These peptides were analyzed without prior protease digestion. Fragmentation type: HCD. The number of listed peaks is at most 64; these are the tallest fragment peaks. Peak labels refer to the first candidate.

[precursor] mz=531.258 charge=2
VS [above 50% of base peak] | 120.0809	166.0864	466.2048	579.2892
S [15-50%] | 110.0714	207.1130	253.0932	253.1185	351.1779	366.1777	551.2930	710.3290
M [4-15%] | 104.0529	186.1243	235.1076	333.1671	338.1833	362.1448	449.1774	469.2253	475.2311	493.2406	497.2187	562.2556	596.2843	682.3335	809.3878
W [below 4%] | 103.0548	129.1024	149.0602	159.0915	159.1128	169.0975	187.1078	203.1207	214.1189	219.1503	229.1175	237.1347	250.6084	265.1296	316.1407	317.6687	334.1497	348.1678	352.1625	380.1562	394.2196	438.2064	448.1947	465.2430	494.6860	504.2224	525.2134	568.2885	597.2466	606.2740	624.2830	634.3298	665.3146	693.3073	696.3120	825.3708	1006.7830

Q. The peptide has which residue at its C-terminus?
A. F = phenylalanine.

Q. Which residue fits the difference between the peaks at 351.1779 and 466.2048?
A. Delta = 115.0269; match: aspartate (D) (residue mass 115.0269).

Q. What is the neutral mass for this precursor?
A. 1060.501 Da, from (m/z − 1.00728) × 2.

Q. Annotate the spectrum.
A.
  166.0864 y1 +F
  253.1185 y2 +S
  214.1189 b2 +NV
  351.1779 b3 +H
  466.2048 b4 +D
  579.2892 b5 +I
  710.3290 b6 +M
  235.1076 y2-H2O
  333.1671 b3-H2O
  334.1497 b3-NH3
  448.1947 b4-H2O
  449.1774 b4-NH3
  693.3073 b6-NH3
  186.1243 a2
  438.2064 a4
  551.2930 a5
  682.3335 a6
  159.1128 int VS-CO
  169.0975 int VS-H2O
  187.1078 int VS
  229.1175 int DI
  237.1347 int VH
  253.0932 int HD
  352.1625 int VHD
  366.1777 int HDI
  465.2430 int VHDI
  497.2187 int HDIM
  104.0529 imm(M)
  110.0714 imm(H)
  120.0809 imm(F)

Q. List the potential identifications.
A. NVHDIMVSF [very strong, 99%]